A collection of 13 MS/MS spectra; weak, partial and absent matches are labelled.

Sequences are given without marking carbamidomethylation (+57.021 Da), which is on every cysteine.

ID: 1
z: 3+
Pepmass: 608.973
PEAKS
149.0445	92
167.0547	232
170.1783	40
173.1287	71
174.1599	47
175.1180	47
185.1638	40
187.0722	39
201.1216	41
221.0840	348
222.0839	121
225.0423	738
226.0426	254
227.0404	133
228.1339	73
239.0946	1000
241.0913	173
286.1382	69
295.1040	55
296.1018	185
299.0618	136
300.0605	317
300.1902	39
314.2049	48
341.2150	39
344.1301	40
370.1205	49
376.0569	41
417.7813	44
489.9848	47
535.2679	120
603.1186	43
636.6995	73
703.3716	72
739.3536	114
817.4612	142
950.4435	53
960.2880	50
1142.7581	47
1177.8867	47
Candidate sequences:
1) ISLVQYGNPNGFSAMAR: good, 90%
Elemental formula: C80H125N23O24S | Neutral mass: 1823.897 Da
Assignments: {"175.1180": "y1", "535.2679": "y5", "739.3536": "y7", "950.4435": "y9", "201.1216": "b2", "314.2049": "b3", "173.1287": "a2"}

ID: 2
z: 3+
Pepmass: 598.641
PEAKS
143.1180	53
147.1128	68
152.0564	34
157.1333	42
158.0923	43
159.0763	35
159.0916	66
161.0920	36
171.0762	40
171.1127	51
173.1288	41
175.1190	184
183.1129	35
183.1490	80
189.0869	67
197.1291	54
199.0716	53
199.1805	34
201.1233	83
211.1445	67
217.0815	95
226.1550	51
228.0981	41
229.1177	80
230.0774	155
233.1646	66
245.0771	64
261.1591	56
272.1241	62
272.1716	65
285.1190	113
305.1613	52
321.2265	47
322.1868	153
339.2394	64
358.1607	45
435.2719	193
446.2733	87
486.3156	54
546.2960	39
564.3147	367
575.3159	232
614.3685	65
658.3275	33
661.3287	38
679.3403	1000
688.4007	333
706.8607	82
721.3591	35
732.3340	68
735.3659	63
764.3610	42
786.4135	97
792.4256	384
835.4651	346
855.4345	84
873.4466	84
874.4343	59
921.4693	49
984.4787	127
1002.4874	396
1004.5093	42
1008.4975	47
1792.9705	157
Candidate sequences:
1) KPLFQGDSEIDELFR: firm, 99%
Elemental formula: C81H124N20O26 | Neutral mass: 1792.901 Da
Assignments: {"175.1190": "y1", "322.1868": "y2", "435.2719": "y3", "564.3147": "y4", "679.3403": "y5", "792.4256": "y6", "921.4693": "y7", "1008.4975": "y8", "226.1550": "b2", "339.2394": "b3", "614.3685": "b5", "786.4135": "b7", "873.4466": "b8", "1002.4874": "b9", "158.0923": "y1-NH3", "305.1613": "y2-NH3", "661.3287": "y5-H2O", "321.2265": "b3-H2O", "855.4345": "b8-H2O", "984.4787": "b9-H2O", "183.1490": "PL-CO internal", "189.0869": "SE-CO internal", "199.0716": "SE-H2O internal", "201.1233": "ID-CO internal", "211.1445": "PL internal", "217.0815": "SE internal", "229.1177": "ID internal", "233.1646": "LF-CO internal", "245.0771": "DE internal", "261.1591": "LF internal", "358.1607": "EID internal"}

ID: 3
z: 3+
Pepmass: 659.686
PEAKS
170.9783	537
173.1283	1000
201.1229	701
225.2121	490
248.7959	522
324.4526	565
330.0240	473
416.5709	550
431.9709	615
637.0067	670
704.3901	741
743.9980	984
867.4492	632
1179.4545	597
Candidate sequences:
1) TVPVTGEIIAEYVVEETK: tentative, 60%
Neutral mass: 1976.036 Da
Assignments: {"704.3901": "y6", "867.4492": "y7", "201.1229": "b2", "173.1283": "a2"}

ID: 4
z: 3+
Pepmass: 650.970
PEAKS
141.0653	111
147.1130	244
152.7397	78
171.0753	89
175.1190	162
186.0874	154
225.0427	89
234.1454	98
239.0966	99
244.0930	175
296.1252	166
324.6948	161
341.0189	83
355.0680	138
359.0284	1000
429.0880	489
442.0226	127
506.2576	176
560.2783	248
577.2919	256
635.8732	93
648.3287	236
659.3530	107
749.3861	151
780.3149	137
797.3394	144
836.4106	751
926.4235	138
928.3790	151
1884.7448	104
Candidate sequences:
1) ANPSESQGSSAVSTAASNASK: good, 90%
Elemental formula: C76H127N25O35 | Neutral mass: 1949.888 Da
Assignments: {"147.1130": "y1", "234.1454": "y2", "506.2576": "y5", "577.2919": "y6", "648.3287": "y7", "749.3861": "y8", "836.4106": "y9", "186.0874": "b2"}

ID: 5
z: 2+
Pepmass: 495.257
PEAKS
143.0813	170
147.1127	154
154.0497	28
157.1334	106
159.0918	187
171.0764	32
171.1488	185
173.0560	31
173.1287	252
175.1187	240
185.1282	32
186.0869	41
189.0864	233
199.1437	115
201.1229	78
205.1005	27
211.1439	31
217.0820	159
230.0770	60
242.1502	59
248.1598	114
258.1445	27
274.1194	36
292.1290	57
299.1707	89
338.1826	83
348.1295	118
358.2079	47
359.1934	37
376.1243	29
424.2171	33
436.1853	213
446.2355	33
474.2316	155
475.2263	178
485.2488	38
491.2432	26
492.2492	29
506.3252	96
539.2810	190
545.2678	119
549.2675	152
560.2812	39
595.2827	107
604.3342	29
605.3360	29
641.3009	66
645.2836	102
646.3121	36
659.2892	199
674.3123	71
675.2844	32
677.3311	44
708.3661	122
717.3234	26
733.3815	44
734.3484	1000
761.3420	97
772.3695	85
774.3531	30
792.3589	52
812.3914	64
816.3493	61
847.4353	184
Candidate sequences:
1) AAIGQLCEK: firm, 99%
Elemental formula: C41H72N12O14S | Neutral mass: 988.499 Da
Assignments: {"147.1127": "y1", "436.1853": "y3", "549.2675": "y4", "677.3311": "y5", "734.3484": "y6", "847.4353": "y7", "424.2171": "y7²⁺", "143.0813": "b2", "258.1445": "y2-H2O", "717.3234": "y6-NH3", "242.1502": "AIG internal", "299.1707": "IGQ internal"}

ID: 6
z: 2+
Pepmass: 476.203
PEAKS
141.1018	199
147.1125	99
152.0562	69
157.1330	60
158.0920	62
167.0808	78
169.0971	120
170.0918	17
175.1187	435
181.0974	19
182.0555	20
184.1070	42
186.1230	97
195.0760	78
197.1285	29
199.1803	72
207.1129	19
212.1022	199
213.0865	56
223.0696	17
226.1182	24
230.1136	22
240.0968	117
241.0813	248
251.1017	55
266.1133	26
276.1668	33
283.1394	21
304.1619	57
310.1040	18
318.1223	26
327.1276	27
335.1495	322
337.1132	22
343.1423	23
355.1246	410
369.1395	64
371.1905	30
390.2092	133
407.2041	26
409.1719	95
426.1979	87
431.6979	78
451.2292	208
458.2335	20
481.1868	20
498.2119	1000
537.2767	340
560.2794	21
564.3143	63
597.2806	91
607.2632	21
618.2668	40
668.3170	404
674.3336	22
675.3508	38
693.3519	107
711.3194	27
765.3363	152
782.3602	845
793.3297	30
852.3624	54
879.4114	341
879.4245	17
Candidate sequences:
1) (-17.03)-QENVYCR: firm, 99%
Elemental formula: C39H58N12O14S | Neutral mass: 950.391 Da
Assignments: {"175.1187": "y1", "335.1495": "y2", "498.2119": "y3", "597.2806": "y4", "711.3194": "y5", "241.0813": "b2", "355.1246": "b3", "158.0920": "y1-NH3", "318.1223": "y2-NH3", "481.1868": "y3-NH3", "223.0696": "b2-H2O", "337.1132": "b3-H2O", "213.0865": "a2", "327.1276": "a3"}

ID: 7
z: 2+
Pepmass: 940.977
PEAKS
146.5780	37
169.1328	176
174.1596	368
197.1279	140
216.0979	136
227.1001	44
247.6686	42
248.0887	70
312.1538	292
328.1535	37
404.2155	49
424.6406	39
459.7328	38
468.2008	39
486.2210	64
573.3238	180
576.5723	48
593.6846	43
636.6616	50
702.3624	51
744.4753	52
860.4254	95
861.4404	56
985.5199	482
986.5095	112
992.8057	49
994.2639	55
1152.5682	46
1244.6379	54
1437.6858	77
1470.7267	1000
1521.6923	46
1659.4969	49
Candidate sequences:
1) DVPVPETSAPSVEPTVEK: good, 90%
Elemental formula: C82H133N19O31 | Neutral mass: 1879.939 Da
Assignments: {"573.3238": "y5", "702.3624": "y6", "985.5199": "y9", "1244.6379": "y12", "1470.7267": "y14", "312.1538": "b3", "169.1328": "VP-CO internal", "197.1279": "VP internal", "227.1001": "PE internal", "486.2210": "PETSA internal"}

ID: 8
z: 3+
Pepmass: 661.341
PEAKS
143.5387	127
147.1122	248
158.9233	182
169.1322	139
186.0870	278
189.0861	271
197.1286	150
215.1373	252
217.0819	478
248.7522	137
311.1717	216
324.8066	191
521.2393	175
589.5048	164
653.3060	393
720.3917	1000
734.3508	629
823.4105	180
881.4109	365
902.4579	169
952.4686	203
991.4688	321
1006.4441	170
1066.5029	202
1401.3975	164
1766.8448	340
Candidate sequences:
1) KLTFTEPVNAFNVNEMK: good, 90%
Elemental formula: C89H140N22O27S | Neutral mass: 1981.001 Da
Assignments: {"147.1122": "y1", "521.2393": "y4", "734.3508": "y6", "881.4109": "y7", "952.4686": "y8", "1066.5029": "y9", "720.3917": "b6", "311.1717": "PVN internal"}

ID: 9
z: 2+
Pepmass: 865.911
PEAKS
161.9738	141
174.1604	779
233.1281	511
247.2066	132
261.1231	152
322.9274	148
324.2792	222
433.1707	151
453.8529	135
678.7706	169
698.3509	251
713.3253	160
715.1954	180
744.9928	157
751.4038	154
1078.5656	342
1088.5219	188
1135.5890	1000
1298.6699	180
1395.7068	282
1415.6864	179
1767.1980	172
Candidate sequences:
1) GDYPYGPMVASTTLMK: good, 90%
Elemental formula: C77H119N17O24S2 | Neutral mass: 1729.807 Da
Assignments: {"751.4038": "y7", "1078.5656": "y10", "1135.5890": "y11", "1395.7068": "y13", "698.3509": "y13²⁺", "433.1707": "b4", "233.1281": "YP-CO internal", "261.1231": "YP internal"}

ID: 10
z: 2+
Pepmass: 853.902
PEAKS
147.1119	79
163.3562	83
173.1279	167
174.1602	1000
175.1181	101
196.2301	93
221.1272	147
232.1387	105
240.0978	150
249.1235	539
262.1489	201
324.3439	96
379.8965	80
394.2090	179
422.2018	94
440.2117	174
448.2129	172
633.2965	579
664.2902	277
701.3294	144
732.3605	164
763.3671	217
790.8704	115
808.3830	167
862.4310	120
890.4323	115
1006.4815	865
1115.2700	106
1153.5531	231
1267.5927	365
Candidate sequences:
1) (-17.03)-QQSINFGSVVTDSEGR: firm, 99%
Elemental formula: C71H111N21O28 | Neutral mass: 1705.789 Da
Assignments: {"175.1181": "y1", "232.1387": "y2", "448.2129": "y4", "664.2902": "y6", "763.3671": "y7", "862.4310": "y8", "1006.4815": "y10", "1153.5531": "y11", "1267.5927": "y12", "240.0978": "b2", "440.2117": "b4", "701.3294": "b6", "422.2018": "b4-H2O"}

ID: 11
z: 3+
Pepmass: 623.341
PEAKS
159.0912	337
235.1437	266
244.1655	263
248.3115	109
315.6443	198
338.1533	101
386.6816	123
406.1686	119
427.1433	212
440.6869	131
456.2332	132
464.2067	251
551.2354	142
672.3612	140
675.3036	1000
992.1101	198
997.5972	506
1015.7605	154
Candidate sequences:
1) RFCPNPVLVIIDAEPK: good, 90%
Elemental formula: C85H138N22O23S | Neutral mass: 1867.001 Da
Assignments: {"244.1655": "y2", "672.3612": "y6", "997.5972": "y9", "464.2067": "b3", "675.3036": "b5", "338.1533": "b5²⁺", "386.6816": "b6²⁺"}

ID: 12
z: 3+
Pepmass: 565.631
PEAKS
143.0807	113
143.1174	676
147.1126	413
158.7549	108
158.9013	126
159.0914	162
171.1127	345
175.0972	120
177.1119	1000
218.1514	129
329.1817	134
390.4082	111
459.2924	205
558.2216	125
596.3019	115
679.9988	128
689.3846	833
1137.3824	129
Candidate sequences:
1) AVQGLGFTTMTEIQAK: good, 90%
Elemental formula: C74H123N19O24S | Neutral mass: 1693.871 Da
Assignments: {"147.1126": "y1", "218.1514": "y2", "459.2924": "y4", "689.3846": "y6", "171.1127": "b2", "329.1817": "y3-NH3", "143.1174": "a2"}

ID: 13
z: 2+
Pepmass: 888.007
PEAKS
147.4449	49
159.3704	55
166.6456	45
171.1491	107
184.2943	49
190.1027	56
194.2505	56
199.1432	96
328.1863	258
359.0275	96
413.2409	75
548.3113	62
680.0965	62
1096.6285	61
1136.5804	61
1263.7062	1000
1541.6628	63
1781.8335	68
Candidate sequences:
1) VVEIAPAPALPEGVREK: good, 90%
Elemental formula: C80H135N21O24 | Neutral mass: 1773.999 Da
Assignments: {"548.3113": "y10²⁺", "1263.7062": "y12", "199.1432": "b2", "328.1863": "b3", "171.1491": "a2", "413.2409": "VEIA internal"}

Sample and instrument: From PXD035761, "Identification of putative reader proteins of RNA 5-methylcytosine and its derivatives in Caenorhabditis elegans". Sampled organism(s): Caenorhabditis elegans. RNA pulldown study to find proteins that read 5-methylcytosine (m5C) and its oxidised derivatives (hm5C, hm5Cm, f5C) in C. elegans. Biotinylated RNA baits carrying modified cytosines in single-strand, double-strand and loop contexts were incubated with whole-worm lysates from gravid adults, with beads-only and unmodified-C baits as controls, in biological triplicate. Protease for the digest: trypsin. For these measurements the instrument was Q Exactive. Fragment m/z values are singly charged equivalents where a charge could be assigned, and as recorded otherwise.